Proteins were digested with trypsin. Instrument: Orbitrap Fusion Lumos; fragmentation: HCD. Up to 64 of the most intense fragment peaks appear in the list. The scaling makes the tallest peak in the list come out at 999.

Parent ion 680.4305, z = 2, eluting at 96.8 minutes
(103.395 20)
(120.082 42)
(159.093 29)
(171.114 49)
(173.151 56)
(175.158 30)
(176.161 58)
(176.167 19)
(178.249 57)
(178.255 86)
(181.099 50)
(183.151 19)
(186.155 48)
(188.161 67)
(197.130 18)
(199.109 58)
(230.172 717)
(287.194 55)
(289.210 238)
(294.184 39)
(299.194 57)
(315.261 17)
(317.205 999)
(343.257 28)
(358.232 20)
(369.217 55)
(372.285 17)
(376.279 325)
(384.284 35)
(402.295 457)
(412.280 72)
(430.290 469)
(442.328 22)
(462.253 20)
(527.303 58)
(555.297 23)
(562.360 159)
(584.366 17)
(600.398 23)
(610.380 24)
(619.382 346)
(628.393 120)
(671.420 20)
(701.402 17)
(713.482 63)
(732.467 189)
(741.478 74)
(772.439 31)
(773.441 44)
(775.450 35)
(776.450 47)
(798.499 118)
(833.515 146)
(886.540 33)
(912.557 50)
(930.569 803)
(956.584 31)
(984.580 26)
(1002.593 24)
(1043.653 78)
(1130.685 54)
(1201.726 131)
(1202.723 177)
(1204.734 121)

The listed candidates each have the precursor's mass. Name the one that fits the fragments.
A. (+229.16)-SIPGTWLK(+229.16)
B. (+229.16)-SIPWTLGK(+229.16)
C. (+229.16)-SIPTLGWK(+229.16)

C
Ion types: b and y; matched: 8 for A, 7 for B and 13 for C.

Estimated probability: 0.99
Peaks accounted for: 159.093 imm W, 171.114 internal-LG, 181.099 internal-PT-18, 199.109 internal-PT, 230.172 whole tag, 289.210 a1, 317.205 b1, 369.217 internal-PTLG, 376.279 y1, 402.295 a2, 412.280 b2-18, 430.290 b2, 555.297 internal-PTLGW, 562.360 y2, 600.398 a4, 610.380 b4-18, 619.382 y3, 628.393 b4, 671.420 precursor-18^2, 713.482 a5, 732.467 y4, 741.478 b5, 798.499 b6, 833.515 y5, 912.557 y6-18, 930.569 y6, 956.584 a7, 984.580 b7, 1043.653 y7